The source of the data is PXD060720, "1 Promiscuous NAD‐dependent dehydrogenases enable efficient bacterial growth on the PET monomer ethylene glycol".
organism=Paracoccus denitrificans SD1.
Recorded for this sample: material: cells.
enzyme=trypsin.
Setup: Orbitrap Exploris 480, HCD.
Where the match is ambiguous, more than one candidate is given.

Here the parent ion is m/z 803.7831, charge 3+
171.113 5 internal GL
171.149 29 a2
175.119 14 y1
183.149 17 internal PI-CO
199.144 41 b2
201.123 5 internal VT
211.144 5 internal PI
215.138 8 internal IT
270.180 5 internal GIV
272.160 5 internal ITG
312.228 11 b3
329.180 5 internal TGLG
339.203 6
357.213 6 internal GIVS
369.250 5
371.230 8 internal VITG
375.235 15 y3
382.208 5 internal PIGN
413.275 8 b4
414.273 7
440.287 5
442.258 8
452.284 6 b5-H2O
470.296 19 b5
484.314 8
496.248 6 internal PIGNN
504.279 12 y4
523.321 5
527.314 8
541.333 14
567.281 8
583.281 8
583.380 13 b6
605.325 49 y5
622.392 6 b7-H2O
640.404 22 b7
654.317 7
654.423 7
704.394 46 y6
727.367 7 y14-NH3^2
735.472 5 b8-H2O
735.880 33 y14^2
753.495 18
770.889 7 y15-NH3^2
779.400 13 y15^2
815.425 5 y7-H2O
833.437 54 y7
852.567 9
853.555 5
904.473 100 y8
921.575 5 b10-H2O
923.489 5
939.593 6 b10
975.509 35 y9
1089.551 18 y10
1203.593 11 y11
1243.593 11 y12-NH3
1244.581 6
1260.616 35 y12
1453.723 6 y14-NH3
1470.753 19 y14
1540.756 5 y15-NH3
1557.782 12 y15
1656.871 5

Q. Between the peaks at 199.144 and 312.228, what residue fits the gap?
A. Here the gap is 113.084, a match for leucine or isoleucine (L/I) with its residue mass of 113.084.

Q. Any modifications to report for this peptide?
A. No, none to report.

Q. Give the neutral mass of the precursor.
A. 2408.327 Da, from (m/z − 1.00728) × 3.

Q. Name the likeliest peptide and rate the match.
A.
- VVITGLGIVSPIGNNAAEVTESLR	firm

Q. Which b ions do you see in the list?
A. b2, b3, b4, b5, b6, b7 and b10.

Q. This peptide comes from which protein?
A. 3-oxoacyl-[acyl-carrier-protein] synthase 1 (Pden_1650, A1B2K3), residues 4 to 27.

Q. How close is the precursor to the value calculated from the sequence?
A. The calculated m/z is 803.7831, so the error is 0.0 ppm.

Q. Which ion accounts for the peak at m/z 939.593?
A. That peak, m/z 939.593, is b10: the first 10 residues (VVITGLGIVS), charge 1+.